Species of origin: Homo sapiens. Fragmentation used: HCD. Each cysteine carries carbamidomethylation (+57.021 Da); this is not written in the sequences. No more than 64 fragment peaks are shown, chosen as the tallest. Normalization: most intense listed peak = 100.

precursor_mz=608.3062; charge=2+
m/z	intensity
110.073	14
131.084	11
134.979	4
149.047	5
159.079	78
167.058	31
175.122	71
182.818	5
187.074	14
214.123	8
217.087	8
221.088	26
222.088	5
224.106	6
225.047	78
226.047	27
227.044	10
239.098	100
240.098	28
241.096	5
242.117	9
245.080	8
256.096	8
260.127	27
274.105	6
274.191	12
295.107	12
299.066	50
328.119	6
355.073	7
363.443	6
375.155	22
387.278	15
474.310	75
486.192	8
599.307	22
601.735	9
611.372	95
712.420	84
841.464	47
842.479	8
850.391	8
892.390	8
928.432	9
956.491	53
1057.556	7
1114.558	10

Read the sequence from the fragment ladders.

The neutral mass calculated from the precursor m/z 608.3062 and charge 2+ is 1214.598 Da.

Here is the y series, read from the C-terminus and starting from water plus a proton (19.018):
y1 175.122: +156.104 = R
y2 274.191: +99.069 = V
y3 387.278: +113.087 = L/I
y4 474.310: +87.032 = S
y5 611.372: +137.062 = H
y6 712.420: +101.048 = T
y7 841.464: +129.044 = E
y8 956.491: +115.027 = D
y10 1114.558: +158.067 = a gap, perhaps A + S, or G + T
The last y ion falls 101.05 short of MH+, which corresponds to T

From a start of one proton (1.007), the b ions read from the N-terminal end:
b2 159.079: +158.072 = a gap, perhaps A + S, or G + T
b3 260.127: +101.048 = T
b4 375.155: +115.028 = D

From b 159.079, y 1114.558 and the neutral mass: 57.02 = G

Record: peptide TGTDETHSLVR, matched; mass 1214.589 Da, calculated. The steps do not tell L from I, so the letters chosen there are not shown by the ladders.

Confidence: 0.99
Labelled peaks:
y5: 611.372
y6: 712.420
b2: 159.079
y4: 474.310
y1: 175.122
y8: 956.491
y7: 841.464
b3: 260.127
b4: 375.155
precursor-H2O++: 599.307
y3: 387.278
immonium H: 110.073
y2: 274.191
a2: 131.084
y10: 1114.558
b3-H2O: 242.117
internal-GTD-H2O: 256.096
b5-H2O: 486.192
internal-DE: 245.080
internal-TD: 217.087
internal-GTD: 274.105